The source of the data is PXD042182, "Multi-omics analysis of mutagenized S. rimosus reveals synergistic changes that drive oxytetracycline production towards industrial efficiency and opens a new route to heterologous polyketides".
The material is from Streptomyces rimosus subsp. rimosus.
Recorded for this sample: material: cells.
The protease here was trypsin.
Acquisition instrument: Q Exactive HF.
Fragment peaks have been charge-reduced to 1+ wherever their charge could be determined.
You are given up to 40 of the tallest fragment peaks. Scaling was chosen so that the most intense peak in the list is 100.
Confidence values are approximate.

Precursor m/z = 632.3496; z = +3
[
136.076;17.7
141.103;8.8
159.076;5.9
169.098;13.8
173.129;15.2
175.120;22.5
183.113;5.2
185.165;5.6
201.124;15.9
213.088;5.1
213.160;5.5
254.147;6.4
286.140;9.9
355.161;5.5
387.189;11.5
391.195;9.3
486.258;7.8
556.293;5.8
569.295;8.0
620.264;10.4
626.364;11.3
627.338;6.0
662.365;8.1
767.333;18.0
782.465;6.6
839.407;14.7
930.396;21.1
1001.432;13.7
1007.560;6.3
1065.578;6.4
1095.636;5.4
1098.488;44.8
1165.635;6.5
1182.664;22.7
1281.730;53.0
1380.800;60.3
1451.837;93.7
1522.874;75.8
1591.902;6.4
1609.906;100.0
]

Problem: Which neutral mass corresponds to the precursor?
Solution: With 1.00728 as the proton mass, (m/z − 1.00728) × 3 = 1894.027 Da.

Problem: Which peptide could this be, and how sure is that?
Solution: GDLSAAVVSALERPPGTVR
Estimated confidence: near certain, 99%

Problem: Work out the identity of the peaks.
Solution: internal SA = 159.076 | internal LS-CO = 173.129 | y1 = 175.120 | internal LS-H2O = 183.113 | internal LS = 201.124 | b3 = 286.140 | b4-H2O = 355.161 | internal DLSA = 387.189 | y6 = 626.364 | y7 = 782.465 | y9-NH3 = 1007.560 | y10 = 1095.636 | y11-NH3 = 1165.635 | y11 = 1182.664 | y12 = 1281.730 | y13 = 1380.800 | y14 = 1451.837 | y15 = 1522.874 | y16-H2O = 1591.902 | y16 = 1609.906

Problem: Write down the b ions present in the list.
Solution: b3.

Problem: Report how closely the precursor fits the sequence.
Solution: Calc. m/z 632.3497, error -0.1 ppm.

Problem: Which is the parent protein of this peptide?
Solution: Iron-containing redox enzyme family protein (SRIMR7_09515, A0ABY3YYE3), residues 19 to 37.